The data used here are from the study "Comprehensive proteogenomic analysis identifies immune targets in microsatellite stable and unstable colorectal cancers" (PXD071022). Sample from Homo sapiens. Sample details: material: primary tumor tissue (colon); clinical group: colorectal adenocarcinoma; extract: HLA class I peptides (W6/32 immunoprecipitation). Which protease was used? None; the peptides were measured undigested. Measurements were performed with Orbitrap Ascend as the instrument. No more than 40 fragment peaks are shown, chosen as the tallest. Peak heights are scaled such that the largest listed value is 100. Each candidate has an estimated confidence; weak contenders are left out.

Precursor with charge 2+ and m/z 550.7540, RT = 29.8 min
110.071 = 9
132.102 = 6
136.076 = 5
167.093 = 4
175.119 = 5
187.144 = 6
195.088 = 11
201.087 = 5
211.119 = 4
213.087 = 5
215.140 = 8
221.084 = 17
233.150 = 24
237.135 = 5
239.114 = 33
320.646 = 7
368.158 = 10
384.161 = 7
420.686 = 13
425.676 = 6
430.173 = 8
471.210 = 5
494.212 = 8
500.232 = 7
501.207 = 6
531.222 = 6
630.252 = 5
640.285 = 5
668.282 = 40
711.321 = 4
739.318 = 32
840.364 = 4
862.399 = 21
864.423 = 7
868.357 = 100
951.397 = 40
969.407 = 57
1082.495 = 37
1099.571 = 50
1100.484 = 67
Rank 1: THEYHAETI
Assignment confidence: 0.99
Chemical formula: C48H69N13O17
Error: +0.0 ppm
Taxon: Homo sapiens
Measured neutral mass: 1099.493 Da
Order taken from the database: none
Fragment matches:
110.071: imm(H)
132.102: y1
136.076: imm(Y)
201.087: internal AE
211.119: a2
215.140: y2-H2O
233.150: y2
239.114: b2
368.158: b3
425.676: b7-H2O^2+
430.173: internal HEY
500.232: y8^2+
531.222: b4
640.285: a5
668.282: b5
711.321: a6
739.318: b6
840.364: a7
862.399: y7
868.357: b7
951.397: b8-H2O
969.407: b8